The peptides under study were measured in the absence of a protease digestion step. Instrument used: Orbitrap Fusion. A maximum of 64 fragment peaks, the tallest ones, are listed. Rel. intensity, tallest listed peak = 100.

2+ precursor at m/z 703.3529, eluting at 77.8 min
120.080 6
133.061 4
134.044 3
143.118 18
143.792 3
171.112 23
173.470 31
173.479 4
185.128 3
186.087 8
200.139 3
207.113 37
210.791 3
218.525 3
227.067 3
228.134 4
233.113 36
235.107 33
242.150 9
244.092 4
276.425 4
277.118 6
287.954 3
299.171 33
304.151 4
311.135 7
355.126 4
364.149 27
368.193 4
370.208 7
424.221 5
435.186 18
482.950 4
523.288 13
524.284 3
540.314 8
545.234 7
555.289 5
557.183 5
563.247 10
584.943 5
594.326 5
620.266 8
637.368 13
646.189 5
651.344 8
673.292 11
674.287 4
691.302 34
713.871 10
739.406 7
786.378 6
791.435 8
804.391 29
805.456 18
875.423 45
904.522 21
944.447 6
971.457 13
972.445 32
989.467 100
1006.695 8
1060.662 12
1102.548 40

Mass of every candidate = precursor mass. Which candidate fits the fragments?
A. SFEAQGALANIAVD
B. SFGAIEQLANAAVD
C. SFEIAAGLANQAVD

Best fit: A
Matching the b and y ions to the spectrum gives 13 for A, 5 for B and 6 for C.

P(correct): 0.99
Fragment annotation:
- 120.080: imm F
- 134.044: y1
- 143.118: internal AV-CO
- 171.112: internal AV
- 185.128: internal AL
- 186.087: internal QG
- 200.139: internal NI-CO
- 207.113: a2
- 228.134: internal NI
- 233.113: y2
- 235.107: b2
- 242.150: internal GAL
- 277.118: internal FE
- 299.171: internal LAN
- 304.151: y3
- 364.149: b3
- 370.208: internal QGAL
- 435.186: b4
- 545.234: b5-H2O
- 563.247: b5
- 620.266: b6
- 673.292: b7-H2O
- 691.302: b7
- 786.378: b8-H2O
- 804.391: b8
- 875.423: b9
- 971.457: b10-H2O
- 972.445: b10-NH3
- 989.467: b10
- 1102.548: b11